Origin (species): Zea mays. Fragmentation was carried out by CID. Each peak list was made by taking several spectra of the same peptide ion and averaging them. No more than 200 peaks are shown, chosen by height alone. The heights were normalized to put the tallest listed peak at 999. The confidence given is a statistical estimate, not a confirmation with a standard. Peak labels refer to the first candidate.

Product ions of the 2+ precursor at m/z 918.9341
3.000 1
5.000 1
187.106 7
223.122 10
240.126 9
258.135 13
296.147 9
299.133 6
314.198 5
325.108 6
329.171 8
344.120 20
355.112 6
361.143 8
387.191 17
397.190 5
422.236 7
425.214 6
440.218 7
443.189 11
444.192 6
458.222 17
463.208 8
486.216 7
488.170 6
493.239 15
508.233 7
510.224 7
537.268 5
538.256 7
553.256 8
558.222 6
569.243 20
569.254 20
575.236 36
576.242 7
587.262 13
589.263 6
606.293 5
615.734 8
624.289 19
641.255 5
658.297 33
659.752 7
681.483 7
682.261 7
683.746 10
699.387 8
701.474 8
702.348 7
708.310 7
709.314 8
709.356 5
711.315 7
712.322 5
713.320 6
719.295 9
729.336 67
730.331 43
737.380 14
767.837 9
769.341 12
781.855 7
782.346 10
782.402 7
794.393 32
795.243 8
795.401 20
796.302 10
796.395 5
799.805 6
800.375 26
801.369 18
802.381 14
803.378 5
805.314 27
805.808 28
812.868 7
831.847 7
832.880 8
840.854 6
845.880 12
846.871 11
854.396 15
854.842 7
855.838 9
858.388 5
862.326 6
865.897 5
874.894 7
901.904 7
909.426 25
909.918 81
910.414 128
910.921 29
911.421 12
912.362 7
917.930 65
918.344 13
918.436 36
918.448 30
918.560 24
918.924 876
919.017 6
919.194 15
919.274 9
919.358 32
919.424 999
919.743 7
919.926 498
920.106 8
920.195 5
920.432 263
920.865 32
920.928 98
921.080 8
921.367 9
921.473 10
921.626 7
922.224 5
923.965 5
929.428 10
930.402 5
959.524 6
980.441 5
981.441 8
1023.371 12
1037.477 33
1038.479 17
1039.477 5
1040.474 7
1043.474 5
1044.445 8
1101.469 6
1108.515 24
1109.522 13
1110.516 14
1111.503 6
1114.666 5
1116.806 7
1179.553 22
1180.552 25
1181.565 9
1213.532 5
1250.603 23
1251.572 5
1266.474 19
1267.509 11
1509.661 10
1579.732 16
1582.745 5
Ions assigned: y(3) = 422.236, y(4) = 537.268, y(5) = 624.289, y(6) = 737.380, y(7) = 794.393, y(8) = 909.426, y(9) = 980.441, y(10) = 1037.477, y(11) = 1108.515, y(12) = 1179.553, y(13) = 1250.603, y(16) = 1579.732, y(17)(2+) = 854.396, b(2) = 258.135, b(3) = 329.171, b(4) = 458.222, b(5) = 587.262, b(6) = 658.297, b(7) = 729.336, b(8) = 800.375, b(11) = 1043.474, b(13) = 1213.532, b(15)(2+) = 708.310, b(16)(2+) = 781.855, b(17)(2+) = 845.880, y(5)-H2O = 606.293, y(10)-H2O(2+) = 510.224, b(2)-H2O = 240.126, b(4)-H2O = 440.218, b(5)-H2O = 569.254, b(6)-NH3 = 641.255, b(7)-H2O = 711.315, b(8)-H2O = 782.346, parent-H2O(2+) = 909.918, parent-NH3(2+) = 910.414, parent(2+) = 918.924, LSDF internal = 463.208, b(7)-H2O M+1 = 712.322, b(7) M+1 = 730.331, y(7) M+1 = 795.401, y(7) M+2 = 796.395, b(8) M+1 = 801.369, b(8) M+2 = 802.381, b(8) M+3 = 803.378, parent-NH3(2+) M+1 = 910.921, parent-NH3(2+) M+2 = 911.421, y(10) M+1 = 1038.479, y(10) M+2 = 1039.477, y(11) M+1 = 1109.522, y(11) M+2 = 1110.516, y(11) M+3 = 1111.503, y(12) M+1 = 1180.552, y(12) M+2 = 1181.565
Possible sequences:
* EKAEEAAAGADGLSDFQK (99%)
Formula: C77H121N21O31
Calculated mass: 1835.8537 Da
Backbone bonds with an ion: 17 of 17